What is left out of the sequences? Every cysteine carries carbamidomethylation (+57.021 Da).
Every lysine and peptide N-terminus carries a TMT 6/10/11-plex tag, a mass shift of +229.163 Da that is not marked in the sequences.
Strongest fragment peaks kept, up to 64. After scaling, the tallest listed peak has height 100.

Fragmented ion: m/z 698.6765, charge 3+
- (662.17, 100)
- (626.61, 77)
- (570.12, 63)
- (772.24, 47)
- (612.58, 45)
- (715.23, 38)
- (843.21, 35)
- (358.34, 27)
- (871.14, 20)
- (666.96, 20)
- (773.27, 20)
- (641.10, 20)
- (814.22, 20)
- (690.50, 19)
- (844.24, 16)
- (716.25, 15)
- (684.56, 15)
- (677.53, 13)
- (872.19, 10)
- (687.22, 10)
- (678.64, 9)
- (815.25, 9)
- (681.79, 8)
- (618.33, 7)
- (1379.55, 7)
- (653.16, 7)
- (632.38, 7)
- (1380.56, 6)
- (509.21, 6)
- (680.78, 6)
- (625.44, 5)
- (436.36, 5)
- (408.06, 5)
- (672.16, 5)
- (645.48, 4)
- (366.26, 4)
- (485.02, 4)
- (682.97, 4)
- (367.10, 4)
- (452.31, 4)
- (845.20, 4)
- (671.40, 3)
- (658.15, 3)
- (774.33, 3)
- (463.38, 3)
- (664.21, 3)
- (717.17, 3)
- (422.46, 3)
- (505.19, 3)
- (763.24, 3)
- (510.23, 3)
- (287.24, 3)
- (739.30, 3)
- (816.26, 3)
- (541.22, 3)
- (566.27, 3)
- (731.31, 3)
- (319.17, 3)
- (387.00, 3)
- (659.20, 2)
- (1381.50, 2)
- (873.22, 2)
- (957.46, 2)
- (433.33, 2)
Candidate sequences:
#1 GP(ox)P(ox)GPM(ox)GPP(ox)GLAGPP(ox)GESGR | 0.40
#2 GPP(ox)GP(ox)M(ox)GPP(ox)GLAGPP(ox)GESGR | 0.20
#3 GP(ox)P(ox)GP(ox)MGPP(ox)GLAGPP(ox)GESGR | 0.10
The fragments leave the site open.
Assignments (top candidate):
358.34  y7^2+
505.19  y5
570.12  b4
612.58  y13^2+
626.61  b11^2+
641.10  y14^2+
662.17  b12^2+
690.50  b13^2+
715.23  y7
716.25  y7 13C
772.24  y8
773.27  y8 13C
814.22  b6
815.25  b6 13C
843.21  y9
844.24  y9 13C
871.14  b7
872.19  b7 13C
1379.55  b13
1380.56  b13 13C

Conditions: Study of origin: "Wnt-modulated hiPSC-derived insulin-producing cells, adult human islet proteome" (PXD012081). The material is from Homo sapiens. The sample: run type: fraction series; material: hiPSC-derived pancreatic endocrine cells and adult pancreatic islets (mixed in TMT pool); extract: basic pH reversed-phase peptide fraction. The protease here was trypsin. The measurements used Orbitrap Fusion as the mass spectrometer and CID for fragmentation. Fragments were measured at unit resolution, so match them within 0.5 m/z.